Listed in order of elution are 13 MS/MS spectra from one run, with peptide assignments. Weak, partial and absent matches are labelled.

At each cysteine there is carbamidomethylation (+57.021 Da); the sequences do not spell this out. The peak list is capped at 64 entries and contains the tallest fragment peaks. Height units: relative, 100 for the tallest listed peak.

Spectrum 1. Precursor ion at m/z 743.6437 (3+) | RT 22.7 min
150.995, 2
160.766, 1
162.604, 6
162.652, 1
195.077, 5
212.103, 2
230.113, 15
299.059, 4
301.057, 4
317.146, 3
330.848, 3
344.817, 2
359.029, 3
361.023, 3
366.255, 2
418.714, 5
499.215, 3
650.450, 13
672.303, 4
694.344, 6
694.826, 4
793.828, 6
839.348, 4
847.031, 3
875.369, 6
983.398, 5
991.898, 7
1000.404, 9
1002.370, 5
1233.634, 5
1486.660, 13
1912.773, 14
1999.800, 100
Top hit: TQSYYDDLKNHHENNSNQ + a sodium ion in place of a proton (+21.982 Da) (site open), 40%; something else, 60%
Fragment annotation: 1999.800 = y16, 230.113 = b2, 1912.773 = y15, 1000.404 = y16^2, 991.898 = y16-NH3^2, 793.828 = y13^2, 875.369 = y14^2, 317.146 = b3, 212.103 = b2-H2O

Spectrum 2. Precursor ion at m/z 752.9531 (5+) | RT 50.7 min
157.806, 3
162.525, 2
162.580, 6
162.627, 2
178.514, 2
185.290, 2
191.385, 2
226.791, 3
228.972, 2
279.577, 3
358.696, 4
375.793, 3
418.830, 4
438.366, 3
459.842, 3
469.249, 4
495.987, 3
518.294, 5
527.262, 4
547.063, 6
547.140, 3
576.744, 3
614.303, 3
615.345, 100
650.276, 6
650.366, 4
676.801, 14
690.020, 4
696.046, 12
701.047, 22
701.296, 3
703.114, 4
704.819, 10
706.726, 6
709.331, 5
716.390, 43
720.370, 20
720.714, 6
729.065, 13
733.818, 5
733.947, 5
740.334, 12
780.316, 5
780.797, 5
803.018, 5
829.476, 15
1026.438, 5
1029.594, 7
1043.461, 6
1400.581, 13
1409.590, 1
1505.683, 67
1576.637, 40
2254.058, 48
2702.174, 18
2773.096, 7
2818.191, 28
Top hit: RGS(+79.97)GVTVSSDDHQTS(+79.97)PGPHHPPHSLSLLTPGSQVK with an M+1 precursor, 20%; RGSGVT(+79.97)VSSDDHQTS(+79.97)PGPHHPPHSLSLLTPGSQVK with an M+1 precursor, 15%; RGS(+79.97)GVTVSSDDHQTSPGPHHPPHS(+79.97)LSLLTPGSQVK with an M+1 precursor, 10%; RGSGVTVS(+79.97)SDDHQTS(+79.97)PGPHHPPHSLSLLTPGSQVK with an M+1 precursor, 10%; something else, 45%
Fragment annotation (best match): 615.345 = y6, 716.390 = y7, 1576.637 = b15-H3PO4, 2818.191 = b26, 829.476 = y8, 1400.581 = b26-H2O^2, 696.046 = y20^3, 1029.594 = y10, 1043.461 = b11-H3PO4, 1026.438 = b10, 733.947 = b20^3, 518.294 = y5, 358.696 = y7^2, 1409.590 = b26^2

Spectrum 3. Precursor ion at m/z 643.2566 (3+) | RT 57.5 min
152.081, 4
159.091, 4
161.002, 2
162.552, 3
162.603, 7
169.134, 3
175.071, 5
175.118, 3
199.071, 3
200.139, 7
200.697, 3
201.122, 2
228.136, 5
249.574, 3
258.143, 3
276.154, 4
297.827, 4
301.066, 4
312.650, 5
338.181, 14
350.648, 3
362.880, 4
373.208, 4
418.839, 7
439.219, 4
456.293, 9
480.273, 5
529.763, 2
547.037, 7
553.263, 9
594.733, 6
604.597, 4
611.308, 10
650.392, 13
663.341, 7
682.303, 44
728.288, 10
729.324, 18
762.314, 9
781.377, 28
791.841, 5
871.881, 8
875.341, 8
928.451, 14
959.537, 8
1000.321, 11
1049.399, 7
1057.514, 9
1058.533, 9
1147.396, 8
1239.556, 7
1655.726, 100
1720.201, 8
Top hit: SSS(+79.97)EERDEFVENYEK, 90%; SS(+79.97)SEERDEFVENYEK, 5%
Chemical formula: C77H115N20O36P; Explained intensity: 53%; Protein match: LOW QUALITY PROTEIN: microtubule-associated protein 1A-like (LOC113051363, A0A6P6KFF7)
Fragment annotation (best match): 1655.726 = y13-H3PO4, 682.303 = y5, 781.377 = y6, 729.324 = y11^2, 928.451 = y7, 1000.321 = b8, 553.263 = y4, 871.881 = y14-H3PO4^2, 1147.396 = b9, 1049.399 = b9-H3PO4, 175.071 = b2, 439.219 = y3, 276.154 = y2, 258.143 = y2-H2O

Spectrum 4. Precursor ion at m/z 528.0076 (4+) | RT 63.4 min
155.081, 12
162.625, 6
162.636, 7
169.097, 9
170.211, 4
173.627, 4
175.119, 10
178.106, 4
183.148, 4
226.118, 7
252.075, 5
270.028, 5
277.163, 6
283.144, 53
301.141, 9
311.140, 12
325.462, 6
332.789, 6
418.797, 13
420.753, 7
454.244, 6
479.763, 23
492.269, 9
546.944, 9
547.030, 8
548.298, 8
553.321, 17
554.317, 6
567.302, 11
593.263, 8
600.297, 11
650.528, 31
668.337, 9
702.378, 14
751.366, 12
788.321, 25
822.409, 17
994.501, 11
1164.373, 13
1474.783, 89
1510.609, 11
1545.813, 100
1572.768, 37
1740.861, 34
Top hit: YFGPAAALRS(+79.97)PQTDHLQR with an M+1 precursor, 95%
Chemical formula: C90H139N28O29P; Explained intensity: 63%
Fragment annotation: 1545.813 = y14-H3PO4, 1474.783 = y13-H3PO4, 283.144 = a2, 1572.768 = y13, 1740.861 = y15, 553.321 = y4, 822.409 = y14^2, 702.378 = y12-H3PO4^2, 155.081 = internal GP, 311.140 = b2, 751.366 = y12^2, 994.501 = y8, 175.119 = y1, 668.337 = y5, 169.097 = internal PA, 226.118 = internal PQ, 277.163 = y4^2

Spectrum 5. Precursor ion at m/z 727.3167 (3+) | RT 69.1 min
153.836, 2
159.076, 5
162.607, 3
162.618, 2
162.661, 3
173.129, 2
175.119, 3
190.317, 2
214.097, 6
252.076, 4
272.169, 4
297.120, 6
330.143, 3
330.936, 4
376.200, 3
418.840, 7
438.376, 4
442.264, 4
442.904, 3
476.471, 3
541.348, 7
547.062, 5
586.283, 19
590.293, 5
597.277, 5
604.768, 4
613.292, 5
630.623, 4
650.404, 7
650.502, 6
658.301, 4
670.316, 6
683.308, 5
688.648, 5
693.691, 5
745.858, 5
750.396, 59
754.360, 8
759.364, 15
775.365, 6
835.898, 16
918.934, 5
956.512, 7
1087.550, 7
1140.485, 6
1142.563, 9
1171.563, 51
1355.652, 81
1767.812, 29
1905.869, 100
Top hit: ASSS(+79.97)PYQAHPSVEHWFNR, 85%; something else, 15%
Chemical formula: C94H131N28O31P; Explained intensity: 27%
Fragment annotation: 1171.563 = y9, 1767.812 = y14, 586.283 = y9^2, 835.898 = y13^2, 759.364 = y5, 754.360 = y12^2, 918.934 = y15-H3PO4^2, 159.076 = b2, 597.277 = internal PYQAH, 175.119 = y1

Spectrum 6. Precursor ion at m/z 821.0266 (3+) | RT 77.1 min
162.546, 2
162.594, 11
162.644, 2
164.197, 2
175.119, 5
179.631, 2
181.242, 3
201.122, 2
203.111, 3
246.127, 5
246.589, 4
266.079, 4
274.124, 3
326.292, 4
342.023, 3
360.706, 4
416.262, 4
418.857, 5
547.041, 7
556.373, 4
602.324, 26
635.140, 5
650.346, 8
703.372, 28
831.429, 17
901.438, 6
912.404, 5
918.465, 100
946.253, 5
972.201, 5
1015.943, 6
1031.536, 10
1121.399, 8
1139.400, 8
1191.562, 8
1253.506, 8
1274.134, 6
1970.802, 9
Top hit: DLNRSDS(+79.97)DSSLCISQTGEQLR, 35%; DLNRS(+79.97)DSDSSLCISQTGEQLR, 30%; DLNRSDSDS(+79.97)SLCISQTGEQLR, 15%; DLNRSDSDSS(+79.97)LCISQTGEQLR, 10%
Fragment annotation (best match): 918.465 = y8, 703.372 = y6, 602.324 = y5, 831.429 = y7, 1031.536 = y9, 1139.400 = b10-H2O, 1191.562 = y10, 901.438 = y8-NH3, 175.119 = y1, 246.127 = internal LC-CO, 416.262 = y3, 274.124 = internal LC, 201.122 = a2

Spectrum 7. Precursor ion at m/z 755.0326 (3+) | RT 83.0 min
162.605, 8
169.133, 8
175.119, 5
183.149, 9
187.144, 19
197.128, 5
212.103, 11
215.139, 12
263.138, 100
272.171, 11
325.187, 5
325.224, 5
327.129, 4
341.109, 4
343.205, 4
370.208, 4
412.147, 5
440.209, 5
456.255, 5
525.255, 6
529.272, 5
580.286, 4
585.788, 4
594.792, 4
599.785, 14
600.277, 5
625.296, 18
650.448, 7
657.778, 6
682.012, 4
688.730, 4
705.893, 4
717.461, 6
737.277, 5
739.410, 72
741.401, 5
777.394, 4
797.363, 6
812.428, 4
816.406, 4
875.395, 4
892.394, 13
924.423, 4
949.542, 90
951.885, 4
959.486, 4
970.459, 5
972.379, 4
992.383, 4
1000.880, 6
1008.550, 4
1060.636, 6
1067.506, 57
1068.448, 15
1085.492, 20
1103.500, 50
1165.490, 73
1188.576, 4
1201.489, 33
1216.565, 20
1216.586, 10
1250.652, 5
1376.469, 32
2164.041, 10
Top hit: SAGVGQQLALTAPPSSSSS(+79.97)PSPR with an M+1 precursor, 35%; SAGVGQQLALTAPPSSSS(+79.97)SPSPR with an M+1 precursor, 20%; SAGVGQQLALTAPPSSS(+79.97)SSPSPR with an M+1 precursor, 15%; SAGVGQQLALTAPPSS(+79.97)SSSPSPR with an M+1 precursor, 5%; something else, 25%
Fragment annotation (best match): 263.138 = y5-H3PO4^2, 1165.490 = y11, 1067.506 = y11-H3PO4, 1068.448 = y10, 272.171 = y2, 741.401 = b8, 970.459 = y10-H3PO4, 456.255 = y4, 175.119 = y1, 812.428 = b9, 1008.550 = b11-H2O, 370.208 = internal QQL

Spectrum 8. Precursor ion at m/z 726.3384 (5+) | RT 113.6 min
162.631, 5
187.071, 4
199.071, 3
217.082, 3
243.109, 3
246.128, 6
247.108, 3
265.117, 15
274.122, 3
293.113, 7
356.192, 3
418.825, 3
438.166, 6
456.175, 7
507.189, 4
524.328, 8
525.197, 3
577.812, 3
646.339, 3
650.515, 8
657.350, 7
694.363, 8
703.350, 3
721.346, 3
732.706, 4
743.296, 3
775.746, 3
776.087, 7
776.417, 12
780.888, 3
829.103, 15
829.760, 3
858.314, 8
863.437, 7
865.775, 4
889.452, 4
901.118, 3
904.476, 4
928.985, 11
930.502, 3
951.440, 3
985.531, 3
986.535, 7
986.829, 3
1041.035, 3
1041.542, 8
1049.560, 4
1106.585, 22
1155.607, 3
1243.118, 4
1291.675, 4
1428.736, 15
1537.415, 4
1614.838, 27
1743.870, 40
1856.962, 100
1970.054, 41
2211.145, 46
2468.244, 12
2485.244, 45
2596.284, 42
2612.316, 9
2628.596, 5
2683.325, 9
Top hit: EYYSEADASQCINQILESVNHIHQHDIVHR with a sodium ion in place of a proton (+21.982 Da) (unlocalised), 40%; something else, 60%
Fragment annotation: 2211.145 = y18, 265.117 = a2, 776.417 = y6, 2612.316 = y21, 1041.542 = y8, 694.363 = y11-H2O^2, 524.328 = y4, 858.314 = b7, 293.113 = b2, 456.175 = b3, 438.166 = b3-H2O, 904.476 = y7, 1291.675 = y10, 743.296 = b6, 646.339 = y10^2, 356.192 = internal INQ, 577.812 = y9^2, 951.440 = b24^3, 703.350 = y11^2, 525.197 = b4-H2O

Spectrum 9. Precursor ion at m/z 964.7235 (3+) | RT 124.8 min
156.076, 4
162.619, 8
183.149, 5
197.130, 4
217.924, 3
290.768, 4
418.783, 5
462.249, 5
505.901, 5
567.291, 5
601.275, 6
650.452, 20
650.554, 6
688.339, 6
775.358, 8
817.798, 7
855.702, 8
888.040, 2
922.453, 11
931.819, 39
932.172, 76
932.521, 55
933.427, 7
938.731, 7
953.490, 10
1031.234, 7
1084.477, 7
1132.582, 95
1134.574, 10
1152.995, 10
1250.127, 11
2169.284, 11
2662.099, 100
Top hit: DDPY(+79.97)HSDEEYYEHPLFSPEWTR, 25%; DDPYHS(+79.97)DEEYYEHPLFSPEWTR, 25%; DDPYHSDEEY(+79.97)YEHPLFSPEWTR, 20%; DDPYHSDEEYY(+79.97)EHPLFSPEWTR, 15%; something else, 15%
Fragment annotation (best match): 2662.099 = y20, 1132.582 = y9, 922.453 = y7, 1152.995 = y18-NH3^2, 775.358 = y6, 1084.477 = y17-NH3^2, 688.339 = y5, 462.249 = y3, 888.040 = y20^3

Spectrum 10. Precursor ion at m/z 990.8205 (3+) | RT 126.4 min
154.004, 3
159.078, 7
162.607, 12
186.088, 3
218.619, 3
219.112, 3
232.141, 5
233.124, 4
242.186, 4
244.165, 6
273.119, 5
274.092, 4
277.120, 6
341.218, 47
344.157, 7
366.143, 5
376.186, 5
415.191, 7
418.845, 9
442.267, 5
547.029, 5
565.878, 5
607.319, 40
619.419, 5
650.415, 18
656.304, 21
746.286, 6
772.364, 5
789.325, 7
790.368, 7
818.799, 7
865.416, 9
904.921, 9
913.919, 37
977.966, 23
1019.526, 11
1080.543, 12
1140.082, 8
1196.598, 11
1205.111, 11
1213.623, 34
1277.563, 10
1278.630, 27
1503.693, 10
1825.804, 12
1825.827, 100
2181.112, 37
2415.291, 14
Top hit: ASGQAFEVILKPPSPTADSSYS(+79.97)ITTPPK with an M+1 precursor, 20%; ASGQAFEVILKPPS(+79.97)PTADSSYSITTPPK with an M+1 precursor, 15%; ASGQAFEVILKPPSPTADSSY(+79.97)SITTPPK with an M+1 precursor, 10%; ASGQAFEVILKPPSPMADGSYSIT(+79.97)TPPK with an M+1 precursor, 10%; something else, 45%
Fragment annotation (best match): 1825.827 = y17, 341.218 = y3, 1140.082 = y21^2, 344.157 = b4, 790.368 = b8, 159.078 = b2, 415.191 = b5, 244.165 = y2, 772.364 = b8-H2O, 442.267 = y4, 376.186 = internal FEV, 273.119 = internal SGQ

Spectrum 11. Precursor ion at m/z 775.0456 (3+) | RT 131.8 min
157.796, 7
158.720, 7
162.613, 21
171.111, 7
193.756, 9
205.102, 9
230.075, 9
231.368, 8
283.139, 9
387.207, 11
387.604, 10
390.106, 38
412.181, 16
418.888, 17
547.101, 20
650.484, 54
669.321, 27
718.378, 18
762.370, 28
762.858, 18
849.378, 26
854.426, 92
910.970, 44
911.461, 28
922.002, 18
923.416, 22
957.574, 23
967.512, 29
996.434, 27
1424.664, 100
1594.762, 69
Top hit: DNCLLLAVSPANSDLANSDALK and a sodium ion in place of a proton (+21.982 Da), position not fixed by the fragments, 40%; something else, 60%
Fragment annotation: 1424.664 = y14, 854.426 = y17^2, 1594.762 = y16, 910.970 = y18^2, 390.106 = b3, 967.512 = y19^2, 762.370 = y15^2, 669.321 = y6, 387.207 = internal CLL, 283.139 = internal PAN, 230.075 = b2, 171.111 = internal AV

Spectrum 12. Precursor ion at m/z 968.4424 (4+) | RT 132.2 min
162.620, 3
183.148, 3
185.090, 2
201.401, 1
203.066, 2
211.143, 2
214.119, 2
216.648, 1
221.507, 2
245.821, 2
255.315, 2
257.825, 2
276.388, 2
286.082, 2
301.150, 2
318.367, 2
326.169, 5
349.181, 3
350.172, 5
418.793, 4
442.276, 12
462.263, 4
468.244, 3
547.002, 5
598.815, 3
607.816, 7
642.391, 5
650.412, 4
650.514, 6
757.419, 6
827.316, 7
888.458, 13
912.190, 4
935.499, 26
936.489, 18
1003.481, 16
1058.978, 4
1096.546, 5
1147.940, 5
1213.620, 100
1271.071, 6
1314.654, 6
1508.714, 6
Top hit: VNSLCTEDES(+79.97)PHKQFSTSSIDLTPLDMDSLPVAR with an M+1 precursor, 40%; VNSLCTEDESPHKQFSTSS(+79.97)IDLTPLDMDSLPVAR with an M+1 precursor, 10%; VNSLCTEDESPHKQFS(+79.97)TSSIDLTPLDMDSLPVAR with an M+1 precursor, 10%; VNSLCTEDESPHKQFSTS(+79.97)SIDLTPLDMDSLPVAR with an M+1 precursor, 10%; something else, 30%
Fragment annotation (best match): 1213.620 = y11, 1003.481 = y9, 888.458 = y8, 442.276 = y4, 757.419 = y7, 326.169 = internal PLD, 642.391 = y6, 183.148 = internal PL-CO, 301.150 = b3, 214.119 = b2, 203.066 = internal DS, 211.143 = internal PL

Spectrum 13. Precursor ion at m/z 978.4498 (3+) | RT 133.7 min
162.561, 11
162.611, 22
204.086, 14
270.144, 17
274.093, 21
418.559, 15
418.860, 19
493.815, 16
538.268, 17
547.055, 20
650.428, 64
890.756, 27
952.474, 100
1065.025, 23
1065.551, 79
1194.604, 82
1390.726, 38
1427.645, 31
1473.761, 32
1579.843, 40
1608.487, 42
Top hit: LS(+79.97)SASN(+0.98)GTSDGGAGAKTPVEITALEESFR, 50%; something else, 50%
Fragment annotation: 952.474 = y8, 1194.604 = y10, 1065.551 = y9, 1390.726 = y12, 1473.761 = y13-H2O, 270.144 = b3-H3PO4, 538.268 = y4

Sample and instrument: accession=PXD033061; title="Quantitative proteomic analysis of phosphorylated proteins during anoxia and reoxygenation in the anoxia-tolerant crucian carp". This one is from Carassius carassius. The study asks how protein phosphorylation in the brain and liver of the anoxia-tolerant crucian carp changes during anoxia and reoxygenation. Fish were kept 5 days in normoxia, 5 days in anoxia, or 5 days in anoxia followed by 1 day of reoxygenation, and phosphopeptides were quantified label-free. This deposit holds only brain runs. Digestion was done with trypsin. The mass spectrometer used for acquisition was Q Exactive.